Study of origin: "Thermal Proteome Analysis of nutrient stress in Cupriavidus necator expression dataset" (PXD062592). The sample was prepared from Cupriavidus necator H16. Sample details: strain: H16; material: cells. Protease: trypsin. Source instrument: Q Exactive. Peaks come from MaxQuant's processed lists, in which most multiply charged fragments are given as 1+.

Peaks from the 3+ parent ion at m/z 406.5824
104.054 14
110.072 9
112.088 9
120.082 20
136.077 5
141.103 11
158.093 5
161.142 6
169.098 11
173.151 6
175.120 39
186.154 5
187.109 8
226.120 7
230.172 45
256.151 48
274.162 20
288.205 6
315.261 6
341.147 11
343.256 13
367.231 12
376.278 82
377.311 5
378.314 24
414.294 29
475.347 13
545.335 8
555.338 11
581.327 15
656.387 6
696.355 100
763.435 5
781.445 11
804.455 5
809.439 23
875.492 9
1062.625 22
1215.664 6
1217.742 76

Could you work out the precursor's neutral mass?
From (m/z − 1.00728) × 3 we get 1216.725 Da.

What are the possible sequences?
1. [TMT6plex]-LAMTGAIRR - 0.98

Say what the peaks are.
104.054 imm. M, 112.088 imm. R-NH3, 158.093 y1-NH3+, 175.120 y1+, 230.172 whole tag, 315.261 a1+, 343.256 b1+, 414.294 b2+, 545.335 b3+, 555.338 y5-NH3+, 656.387 y6-NH3+, 804.455 y7+, 875.492 y8+, 1217.742 p+